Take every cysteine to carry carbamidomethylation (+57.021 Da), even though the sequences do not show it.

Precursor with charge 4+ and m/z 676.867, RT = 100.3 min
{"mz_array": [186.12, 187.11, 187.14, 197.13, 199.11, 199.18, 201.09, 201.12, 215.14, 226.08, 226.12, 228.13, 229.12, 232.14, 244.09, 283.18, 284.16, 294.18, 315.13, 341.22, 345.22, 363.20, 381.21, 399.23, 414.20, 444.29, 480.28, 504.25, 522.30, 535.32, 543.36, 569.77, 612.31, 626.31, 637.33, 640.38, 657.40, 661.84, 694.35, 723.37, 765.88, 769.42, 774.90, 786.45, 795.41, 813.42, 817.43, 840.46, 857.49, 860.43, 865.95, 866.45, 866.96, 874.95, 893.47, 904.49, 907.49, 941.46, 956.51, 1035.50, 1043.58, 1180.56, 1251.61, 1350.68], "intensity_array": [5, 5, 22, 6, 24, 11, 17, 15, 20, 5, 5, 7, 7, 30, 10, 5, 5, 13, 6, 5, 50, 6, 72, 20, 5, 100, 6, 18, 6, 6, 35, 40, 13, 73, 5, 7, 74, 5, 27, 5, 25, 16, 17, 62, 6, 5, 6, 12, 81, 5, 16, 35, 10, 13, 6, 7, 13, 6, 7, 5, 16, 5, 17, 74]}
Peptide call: GIGMVHQHFMLVPTLSVAENVVLGR
Est. probability: 99%
Formula: C121H198N34O32S2 | Calculated mass: 2703.4353 Da | Share of listed intensity explained: 78% | Cleavages seen: 17 of 24 | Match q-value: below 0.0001 | Species: Myxococcus xanthus | Order taken from the database: G1-G3, M4-Q7, P13-T14, G24-R25
Peaks accounted for:
187.11,int(SV)
187.14,int(TL-CO)
197.13,int(VP)
199.11,int(PT)
201.09,int(AE)
201.12,int(LS)
215.14,int(TL)
226.08,int(EN-H2O)
228.13,b3
232.14,y2
244.09,int(EN)
315.13,int(AEN)
345.22,y3
399.23,int(PTLS)
414.20,int(VAEN)
444.29,y4
504.25,b9++
543.36,y5
569.77,b10++
626.31,b11++
640.38,y6-NH3
657.40,y6
723.37,b7
765.88,b14-H2O++
769.42,y7-NH3
774.90,b14++
786.45,y7
840.46,y8-NH3
857.49,y8
860.43,b8
865.95,b16-H2O++
866.45,b16-NH3++
874.95,b16++
1043.58,y10
1251.61,b11
1350.68,b12

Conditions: Organism of origin: Myxococcus xanthus DK 1622. Conditions of this sample: strain: DK1622 derivative. Proteolysis: trypsin. Acquired on Q Exactive.